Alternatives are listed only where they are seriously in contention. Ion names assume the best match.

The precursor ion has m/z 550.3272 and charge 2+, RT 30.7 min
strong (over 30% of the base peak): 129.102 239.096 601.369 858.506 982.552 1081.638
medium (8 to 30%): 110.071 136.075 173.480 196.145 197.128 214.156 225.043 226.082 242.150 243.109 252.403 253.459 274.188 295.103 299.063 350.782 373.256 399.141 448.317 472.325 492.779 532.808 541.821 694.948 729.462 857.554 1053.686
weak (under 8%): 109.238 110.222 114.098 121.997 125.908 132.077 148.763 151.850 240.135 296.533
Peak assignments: 274.188 = y2, 373.256 = y3, 472.325 = y4, 601.369 = y5, 729.462 = y6, 858.506 = y7, 242.150 = b2, 214.156 = a2
Assignment: QLEKEVVRV (confidence 99%)
PTMs: none; Error: +0.1 ppm; Bonds covered: 6 of 8; Measured neutral mass: 1098.640 Da

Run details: Sample source (organism): Homo sapiens. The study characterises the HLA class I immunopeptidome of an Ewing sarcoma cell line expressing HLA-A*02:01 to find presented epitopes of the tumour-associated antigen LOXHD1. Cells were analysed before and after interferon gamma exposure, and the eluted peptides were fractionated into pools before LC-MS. The experiment did not involve protease digestion of the sample. Analysis was carried out on Orbitrap Fusion.